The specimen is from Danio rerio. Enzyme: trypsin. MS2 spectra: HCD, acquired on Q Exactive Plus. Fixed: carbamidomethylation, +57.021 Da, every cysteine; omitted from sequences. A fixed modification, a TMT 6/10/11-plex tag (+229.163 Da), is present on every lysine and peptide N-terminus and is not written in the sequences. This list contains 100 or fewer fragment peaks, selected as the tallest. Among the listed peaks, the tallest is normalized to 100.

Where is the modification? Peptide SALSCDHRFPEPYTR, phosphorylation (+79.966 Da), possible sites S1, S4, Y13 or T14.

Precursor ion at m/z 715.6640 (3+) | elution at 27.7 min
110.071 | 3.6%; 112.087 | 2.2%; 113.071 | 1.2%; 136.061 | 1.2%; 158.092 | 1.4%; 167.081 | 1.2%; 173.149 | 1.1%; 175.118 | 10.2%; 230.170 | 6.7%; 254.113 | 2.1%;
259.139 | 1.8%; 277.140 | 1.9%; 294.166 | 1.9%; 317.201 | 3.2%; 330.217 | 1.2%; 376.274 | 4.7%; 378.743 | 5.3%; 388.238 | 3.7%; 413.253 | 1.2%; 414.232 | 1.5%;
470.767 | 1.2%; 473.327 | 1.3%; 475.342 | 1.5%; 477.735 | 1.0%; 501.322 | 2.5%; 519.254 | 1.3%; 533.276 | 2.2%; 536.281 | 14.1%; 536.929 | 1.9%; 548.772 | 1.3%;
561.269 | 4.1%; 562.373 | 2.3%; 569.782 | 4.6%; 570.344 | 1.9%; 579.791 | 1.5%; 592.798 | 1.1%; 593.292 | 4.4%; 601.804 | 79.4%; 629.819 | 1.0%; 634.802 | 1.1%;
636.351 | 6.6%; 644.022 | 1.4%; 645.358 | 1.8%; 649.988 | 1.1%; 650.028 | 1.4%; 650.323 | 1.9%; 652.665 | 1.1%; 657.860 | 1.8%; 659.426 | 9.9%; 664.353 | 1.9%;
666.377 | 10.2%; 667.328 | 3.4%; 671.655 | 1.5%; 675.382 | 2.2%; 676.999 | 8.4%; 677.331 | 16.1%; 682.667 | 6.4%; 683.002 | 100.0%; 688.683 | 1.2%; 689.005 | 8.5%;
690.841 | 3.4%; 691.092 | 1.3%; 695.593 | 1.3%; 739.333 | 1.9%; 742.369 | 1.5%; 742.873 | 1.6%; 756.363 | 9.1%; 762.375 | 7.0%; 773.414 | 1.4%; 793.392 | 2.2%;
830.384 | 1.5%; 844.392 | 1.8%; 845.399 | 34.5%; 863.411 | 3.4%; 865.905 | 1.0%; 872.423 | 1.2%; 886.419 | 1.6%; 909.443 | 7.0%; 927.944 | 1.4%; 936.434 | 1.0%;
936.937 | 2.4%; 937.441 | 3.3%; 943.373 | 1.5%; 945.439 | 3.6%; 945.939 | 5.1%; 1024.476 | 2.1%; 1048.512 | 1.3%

A fit to b1 at 317.201, b2 at 388.238 and b3 at 501.322 is obtained with S4 and not with S1. A modification at S4 accounts for y4 at 536.281, y9++ at 601.804 and y7 at 909.443, whereas one at Y13 does not. Looking at y4 at 536.281, y9++ at 601.804 and y7 at 909.443, the match is with S4, not with T14. It sits on S4: SALS[Phospho]CDHRFPEPYTR.

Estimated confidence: 0.99
Peak annotations: 110.07 = H immonium, 112.09 = R-NH3 immonium, 158.09 = y1-NH3, 175.12 = y1, 230.17 = cleaved tag, 259.14 = y2-NH3, 294.17 = int(HR), 317.20 = b1, 388.24 = b2, 473.33 = a3, 501.32 = b3, 519.25 = y4-NH3, 533.28 = y8++, 536.28 = y4, 569.78 = b8-H3PO4++, 570.34 = b4-H3PO4, 592.80 = y9-H2O++, 593.29 = y9-NH3++, 601.80 = y9++, 683.00 = precursor-H3PO4+++, 739.33 = y11++, 756.36 = b11-H3PO4++, 762.38 = y6, 830.38 = y13-H3PO4++, 845.40 = b6-H3PO4, 865.91 = y14-H3PO4++, 886.42 = b13-H3PO4++, 909.44 = y7, 936.94 = b14-H3PO4++, 937.44 = b14-H3PO4++ 13C, 943.37 = b6, 1048.51 = y8-NH3